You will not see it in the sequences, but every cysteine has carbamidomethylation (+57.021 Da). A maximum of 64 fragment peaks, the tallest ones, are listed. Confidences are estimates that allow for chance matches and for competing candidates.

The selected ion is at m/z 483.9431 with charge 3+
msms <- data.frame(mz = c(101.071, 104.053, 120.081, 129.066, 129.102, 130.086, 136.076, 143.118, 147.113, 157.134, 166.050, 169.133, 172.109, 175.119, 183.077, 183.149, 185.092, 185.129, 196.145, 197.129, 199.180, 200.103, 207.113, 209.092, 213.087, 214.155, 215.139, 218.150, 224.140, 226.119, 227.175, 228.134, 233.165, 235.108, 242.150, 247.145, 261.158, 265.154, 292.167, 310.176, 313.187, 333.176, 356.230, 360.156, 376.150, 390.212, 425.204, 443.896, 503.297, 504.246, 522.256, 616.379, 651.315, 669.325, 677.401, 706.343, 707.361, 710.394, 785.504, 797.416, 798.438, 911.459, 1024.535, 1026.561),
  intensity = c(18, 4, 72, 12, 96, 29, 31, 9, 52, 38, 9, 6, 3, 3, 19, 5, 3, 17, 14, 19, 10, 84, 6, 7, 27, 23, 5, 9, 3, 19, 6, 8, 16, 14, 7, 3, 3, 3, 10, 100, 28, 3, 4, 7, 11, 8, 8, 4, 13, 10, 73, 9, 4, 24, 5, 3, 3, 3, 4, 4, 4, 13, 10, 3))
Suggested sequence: IAQILNKFPDYK
Confidence: firm
Runners-up: n/a
Mods: none; Monoisotopic mass: 1448.8028 Da; Matched intensity: 79%; Observed mass: 1448.807 Da
Peak identities:
101.071: imm(Q)
120.081: imm(F)
129.102: y1-H2O
130.086: y1-NH3
136.076: imm(Y)
147.113: y1
157.134: a2
172.109: int AQ-CO
185.092: int PD-CO
185.129: b2
199.180: int IL-CO
200.103: int AQ
213.087: int PD
214.155: int QI-CO
227.175: int IL
228.134: int LN
242.150: int QI
292.167: y2-H2O
310.176: y2
313.187: b3
356.230: int LNK
360.156: int FPD
376.150: int PDY
390.212: y6-H2O(2+)
425.204: y3
503.297: int LNKF
504.246: y4-H2O
522.256: y4
651.315: y5-H2O
669.325: y5
797.416: y6
911.459: y7
1024.535: y8

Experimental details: The sample: material: cell pellet. Protease for the digest: trypsin. The data come from Q Exactive.